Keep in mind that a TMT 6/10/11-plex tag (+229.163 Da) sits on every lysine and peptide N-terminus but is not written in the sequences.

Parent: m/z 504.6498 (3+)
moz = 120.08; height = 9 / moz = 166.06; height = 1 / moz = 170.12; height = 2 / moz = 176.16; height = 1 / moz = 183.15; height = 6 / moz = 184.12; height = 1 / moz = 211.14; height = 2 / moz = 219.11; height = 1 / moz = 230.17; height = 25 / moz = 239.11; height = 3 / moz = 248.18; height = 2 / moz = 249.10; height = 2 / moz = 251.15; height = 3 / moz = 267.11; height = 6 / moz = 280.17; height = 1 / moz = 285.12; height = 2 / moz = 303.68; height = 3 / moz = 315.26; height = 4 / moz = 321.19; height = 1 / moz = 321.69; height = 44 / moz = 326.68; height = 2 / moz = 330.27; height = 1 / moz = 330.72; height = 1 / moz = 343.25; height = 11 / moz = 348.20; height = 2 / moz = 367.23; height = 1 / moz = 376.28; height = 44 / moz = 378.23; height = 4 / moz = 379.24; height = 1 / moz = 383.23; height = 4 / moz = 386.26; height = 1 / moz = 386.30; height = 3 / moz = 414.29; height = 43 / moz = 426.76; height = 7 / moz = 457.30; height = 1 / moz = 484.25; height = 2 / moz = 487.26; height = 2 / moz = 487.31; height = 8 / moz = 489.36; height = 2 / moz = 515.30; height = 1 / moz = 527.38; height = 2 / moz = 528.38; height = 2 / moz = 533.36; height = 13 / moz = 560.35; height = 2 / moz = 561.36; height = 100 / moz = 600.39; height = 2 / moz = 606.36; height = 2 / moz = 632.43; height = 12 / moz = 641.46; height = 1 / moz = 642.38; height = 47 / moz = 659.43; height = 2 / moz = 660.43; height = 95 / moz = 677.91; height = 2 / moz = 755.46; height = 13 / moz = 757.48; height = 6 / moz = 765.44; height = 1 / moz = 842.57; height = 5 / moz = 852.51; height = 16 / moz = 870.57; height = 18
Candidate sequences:
#1 LAFVPLHEK: 0.99
PTMs: only the fixed ones; Formula: C67[13C]8H120N14[15N]2O16; Mass error: -0.1 ppm; Backbone bonds with an ion: 7 of 8; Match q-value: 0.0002; Residues the ladder does not order: H7-E8
Peak assignments: 120.08 = imm F | 183.15 = internal PL-CO | 211.14 = internal PL | 219.11 = internal AF | 230.17 = intact tag | 239.11 = internal HE-CO | 249.10 = internal HE-H2O | 251.15 = internal LH | 267.11 = internal HE | 315.26 = a1+ | 321.69 = y3++ | 343.25 = b1+ | 348.20 = internal PLH | 376.28 = y1+ | 378.23 = y4++ | 386.30 = a2+ | 414.29 = b2+ | 426.76 = y5++ | 487.31 = y2-H2O+ | 533.36 = a3+ | 561.36 = b3+ | 632.43 = a4+ | 642.38 = y3+ | 660.43 = b4+ | 755.46 = y4+ | 757.48 = b5+ | 842.57 = a6+ | 852.51 = y5+ | 870.57 = b6+

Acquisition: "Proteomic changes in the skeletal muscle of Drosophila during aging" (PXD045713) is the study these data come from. Organism of origin: Drosophila melanogaster. Conditions of this sample: run type: fraction series; strain: w1118; material: thorax (skeletal muscle), male; mixed conditions: age 1 week and 8 weeks; fraction: 13. Digestion: trypsin. The measurements used Orbitrap Fusion as the mass spectrometer and HCD for fragmentation.